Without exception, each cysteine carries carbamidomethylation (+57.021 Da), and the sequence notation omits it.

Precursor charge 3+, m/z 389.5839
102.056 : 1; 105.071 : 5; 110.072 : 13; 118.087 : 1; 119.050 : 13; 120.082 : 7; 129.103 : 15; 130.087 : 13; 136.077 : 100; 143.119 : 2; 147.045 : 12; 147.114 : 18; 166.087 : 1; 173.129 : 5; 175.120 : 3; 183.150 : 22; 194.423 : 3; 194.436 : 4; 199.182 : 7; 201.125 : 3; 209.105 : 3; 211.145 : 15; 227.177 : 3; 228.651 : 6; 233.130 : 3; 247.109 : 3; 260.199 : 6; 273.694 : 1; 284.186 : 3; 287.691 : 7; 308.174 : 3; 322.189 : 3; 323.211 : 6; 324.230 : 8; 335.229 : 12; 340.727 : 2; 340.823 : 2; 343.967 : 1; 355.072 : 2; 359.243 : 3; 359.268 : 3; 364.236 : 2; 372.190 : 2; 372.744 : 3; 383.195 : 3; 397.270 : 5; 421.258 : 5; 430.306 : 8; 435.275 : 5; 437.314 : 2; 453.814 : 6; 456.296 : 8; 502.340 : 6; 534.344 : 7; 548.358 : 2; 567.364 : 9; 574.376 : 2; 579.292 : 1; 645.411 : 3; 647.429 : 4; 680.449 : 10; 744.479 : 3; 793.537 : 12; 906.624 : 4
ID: YPLLLHAVLK
Estimated confidence: firm
Elemental formula: C58H95N13O12; Precursor mass error: +6.5 ppm; Share of listed intensity explained: 72%; Neutral mass: 1165.730 Da; Stretches of unproven order: none
Peak assignments:
102.056 : 1 none; 105.071 : 5 none; 110.072 : 13 imm(H); 118.087 : 1 none; 119.050 : 13 none; 120.082 : 7 none; 129.103 : 15 y1-H2O; 130.087 : 13 y1-NH3; 136.077 : 100 imm(Y); 143.119 : 2 none; 147.045 : 12 none; 147.114 : 18 y1; 166.087 : 1 none; 173.129 : 5 none; 175.120 : 3 none; 183.150 : 22 internal PL-CO; 194.423 : 3 none; 194.436 : 4 none; 199.182 : 7 internal LL-CO; 201.125 : 3 none; 209.105 : 3 internal HA; 211.145 : 15 internal PL; 227.177 : 3 internal LL; 228.651 : 6 none; 233.130 : 3 a2; 247.109 : 3 none; 260.199 : 6 y2; 273.694 : 1 none; 284.186 : 3 y5^2+; 287.691 : 7 none; 308.174 : 3 internal HAV; 322.189 : 3 internal LHA; 323.211 : 6 none; 324.230 : 8 internal PLL; 335.229 : 12 y9^3+; 340.727 : 2 y6^2+; 340.823 : 2 none; 343.967 : 1 none; 355.072 : 2 none; 359.243 : 3 none; 359.268 : 3 y3; 364.236 : 2 internal LLH; 372.190 : 2 none; 372.744 : 3 none; 383.195 : 3 none; 397.270 : 5 y7^2+; 421.258 : 5 internal LHAV; 430.306 : 8 y4; 435.275 : 5 internal LLHA; 437.314 : 2 internal PLLL; 453.814 : 6 y8^2+; 456.296 : 8 none; 502.340 : 6 y9^2+; 534.344 : 7 none; 548.358 : 2 none; 567.364 : 9 y5; 574.376 : 2 internal PLLLH; 579.292 : 1 none; 645.411 : 3 internal PLLLHA; 647.429 : 4 none; 680.449 : 10 y6; 744.479 : 3 none; 793.537 : 12 y7; 906.624 : 4 y8

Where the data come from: Taxonomy: Homo sapiens. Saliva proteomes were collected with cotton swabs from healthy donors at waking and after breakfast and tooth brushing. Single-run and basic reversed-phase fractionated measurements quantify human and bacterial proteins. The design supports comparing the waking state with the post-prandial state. Experimental condition: material: saliva; clinical group: healthy; fraction: 2. Digest: trypsin. Fragmentation used: HCD.